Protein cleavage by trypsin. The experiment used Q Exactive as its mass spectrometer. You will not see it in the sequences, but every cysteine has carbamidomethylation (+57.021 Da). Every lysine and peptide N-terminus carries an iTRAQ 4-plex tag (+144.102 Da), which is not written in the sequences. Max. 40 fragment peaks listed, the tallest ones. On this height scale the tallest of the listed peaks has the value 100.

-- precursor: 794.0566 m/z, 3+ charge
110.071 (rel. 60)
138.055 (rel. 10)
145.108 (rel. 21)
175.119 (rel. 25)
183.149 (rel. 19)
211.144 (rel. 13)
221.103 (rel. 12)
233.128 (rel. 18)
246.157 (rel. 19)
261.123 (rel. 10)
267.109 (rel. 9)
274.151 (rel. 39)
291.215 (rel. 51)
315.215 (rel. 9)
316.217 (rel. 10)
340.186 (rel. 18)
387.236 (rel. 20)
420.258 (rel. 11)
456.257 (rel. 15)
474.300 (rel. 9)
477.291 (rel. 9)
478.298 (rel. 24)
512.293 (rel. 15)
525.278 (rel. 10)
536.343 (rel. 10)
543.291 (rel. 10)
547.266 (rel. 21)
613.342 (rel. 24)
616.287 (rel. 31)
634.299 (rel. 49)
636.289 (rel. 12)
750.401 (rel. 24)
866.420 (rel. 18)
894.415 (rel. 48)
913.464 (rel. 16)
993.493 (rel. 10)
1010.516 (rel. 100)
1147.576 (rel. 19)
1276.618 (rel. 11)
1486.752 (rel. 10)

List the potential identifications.
  EICSPYPIEHPYHTHISR | 0.99

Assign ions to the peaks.
Imm-H (110.071) | whole tag (145.108) | y1 (175.119) | PI-28 internal (183.149) | PI internal (211.144) | PY-28 internal (233.128) | a1 (246.157) | PY internal (261.123) | EH internal (267.109) | b1 (274.151) | PIE internal (340.186) | b2 (387.236) | y4 (512.293) | b3 (547.266) | y5 (613.342) | b4-18 (616.287) | b4 (634.299) | PYHTH internal (636.289) | y6 (750.401) | a6 (866.420) | b6 (894.415) | y7 (913.464) | y8-17 (993.493) | y8 (1010.516) | y9 (1147.576) | y10 (1276.618) | y12 (1486.752)